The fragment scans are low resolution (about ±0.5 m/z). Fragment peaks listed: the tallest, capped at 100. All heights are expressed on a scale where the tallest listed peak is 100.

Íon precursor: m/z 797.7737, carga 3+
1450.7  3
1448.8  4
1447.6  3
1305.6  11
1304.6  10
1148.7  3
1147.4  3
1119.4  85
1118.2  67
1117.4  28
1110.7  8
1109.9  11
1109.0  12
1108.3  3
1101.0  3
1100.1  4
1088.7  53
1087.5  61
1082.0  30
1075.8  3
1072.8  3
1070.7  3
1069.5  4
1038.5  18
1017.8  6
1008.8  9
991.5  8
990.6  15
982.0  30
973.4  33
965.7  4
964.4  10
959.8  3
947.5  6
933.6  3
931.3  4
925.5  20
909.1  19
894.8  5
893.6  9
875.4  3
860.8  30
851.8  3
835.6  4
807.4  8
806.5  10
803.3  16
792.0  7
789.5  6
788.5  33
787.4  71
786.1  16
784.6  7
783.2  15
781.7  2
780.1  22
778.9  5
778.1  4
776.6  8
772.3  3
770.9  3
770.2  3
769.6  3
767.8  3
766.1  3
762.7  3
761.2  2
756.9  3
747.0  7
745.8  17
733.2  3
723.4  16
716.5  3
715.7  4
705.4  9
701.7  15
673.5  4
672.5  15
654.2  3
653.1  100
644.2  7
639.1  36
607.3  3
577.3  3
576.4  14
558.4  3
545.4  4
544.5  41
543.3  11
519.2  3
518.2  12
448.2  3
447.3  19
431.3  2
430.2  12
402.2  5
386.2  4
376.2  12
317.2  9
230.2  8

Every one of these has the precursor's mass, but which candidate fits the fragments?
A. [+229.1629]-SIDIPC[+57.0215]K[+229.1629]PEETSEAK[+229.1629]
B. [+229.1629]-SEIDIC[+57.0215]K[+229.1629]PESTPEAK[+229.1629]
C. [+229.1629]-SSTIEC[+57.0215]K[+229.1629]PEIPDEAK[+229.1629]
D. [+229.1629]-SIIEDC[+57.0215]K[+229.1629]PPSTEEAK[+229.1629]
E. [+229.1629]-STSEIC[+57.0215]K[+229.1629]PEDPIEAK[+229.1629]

D.

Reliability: firm, 99%
Peak identities: 376.2 is y1+, 447.3 is y2+, 576.4 is y3+, 705.4 is y4+, 806.5 is y5+, 893.6 is y6+, 990.6 is y7+, 1087.5 is y8+, 544.5 is y8++, 723.4 is y9++, 803.3 is y10++, 860.8 is y11++, 982.0 is y13++, 1038.5 is y14++, 317.2 is b1+, 430.2 is b2+, 543.3 is b3+, 672.5 is b4+, 787.4 is b5+, 947.5 is b6+, 1304.6 is b7+, 653.1 is b7++, 701.7 is b8++, 973.4 is b13++, 1008.8 is b14++, 558.4 is y3-H2O+, 875.4 is y6-H2O+, 402.2 is a2+, 964.4 is b13-NH3++ or b13-H2O++, 431.3 is b2+ 13C, 448.2 is y2+ 13C, 577.3 is y3+ 13C, 673.5 is b4+ 13C, 788.5 is b5+ 13C, 991.5 is y7+ 13C, 1088.7 is y8+ 13C